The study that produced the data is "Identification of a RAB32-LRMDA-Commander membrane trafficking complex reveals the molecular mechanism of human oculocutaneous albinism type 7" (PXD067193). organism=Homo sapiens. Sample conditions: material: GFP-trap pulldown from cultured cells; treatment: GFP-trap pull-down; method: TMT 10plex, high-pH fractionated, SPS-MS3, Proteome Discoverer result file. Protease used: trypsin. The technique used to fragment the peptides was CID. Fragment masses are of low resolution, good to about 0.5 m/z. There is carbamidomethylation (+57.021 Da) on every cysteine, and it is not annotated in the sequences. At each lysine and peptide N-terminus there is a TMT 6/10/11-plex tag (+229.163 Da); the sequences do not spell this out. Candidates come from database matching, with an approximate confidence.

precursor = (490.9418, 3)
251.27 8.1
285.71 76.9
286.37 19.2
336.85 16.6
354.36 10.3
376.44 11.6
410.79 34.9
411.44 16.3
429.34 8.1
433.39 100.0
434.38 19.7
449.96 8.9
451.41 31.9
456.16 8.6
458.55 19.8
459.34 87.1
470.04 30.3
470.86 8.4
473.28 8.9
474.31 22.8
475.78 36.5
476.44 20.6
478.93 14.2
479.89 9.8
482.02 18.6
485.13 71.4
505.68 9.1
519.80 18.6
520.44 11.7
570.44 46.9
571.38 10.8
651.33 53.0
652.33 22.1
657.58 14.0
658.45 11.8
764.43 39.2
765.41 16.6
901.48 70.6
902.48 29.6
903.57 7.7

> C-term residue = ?
K, that is, lysine.

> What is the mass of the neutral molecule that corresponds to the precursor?
A neutral mass of 1469.804 Da follows from (m/z − 1.00728) × 3.

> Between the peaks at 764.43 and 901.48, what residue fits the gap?
The separation is 137.05, consistent with histidine (H) at residue mass 137.06.

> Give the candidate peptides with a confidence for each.
EYEIHHGK (very high)

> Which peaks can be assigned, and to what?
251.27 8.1 [unknown]
285.71 76.9 [y3++]
286.37 19.2 [unknown]
336.85 16.6 [unknown]
354.36 10.3 [y4++]
376.44 11.6 [y1]
410.79 34.9 [y5++]
411.44 16.3 [unknown]
429.34 8.1 [unknown]
433.39 100.0 [y2]
434.38 19.7 [y2 M+1]
449.96 8.9 [unknown]
451.41 31.9 [b5++]
456.16 8.6 [unknown]
458.55 19.8 [unknown]
459.34 87.1 [unknown]
470.04 30.3 [unknown]
470.86 8.4 [unknown]
473.28 8.9 [unknown]
474.31 22.8 [unknown]
475.78 36.5 [unknown]
476.44 20.6 [unknown]
478.93 14.2 [unknown]
479.89 9.8 [unknown]
482.02 18.6 [unknown]
485.13 71.4 [precursor-H2O+++]
505.68 9.1 [unknown]
519.80 18.6 [b6++]
520.44 11.7 [unknown]
570.44 46.9 [y3]
571.38 10.8 [y3 M+1]
651.33 53.0 [b3]
652.33 22.1 [b3 M+1]
657.58 14.0 [unknown]
658.45 11.8 [unknown]
764.43 39.2 [b4]
765.41 16.6 [b4 M+1]
901.48 70.6 [b5]
902.48 29.6 [b5 M+1]
903.57 7.7 [unknown]

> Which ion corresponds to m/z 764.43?
m/z 764.43 is labelled b4, which refers to the first 4 residues (EYEI), charge 1+.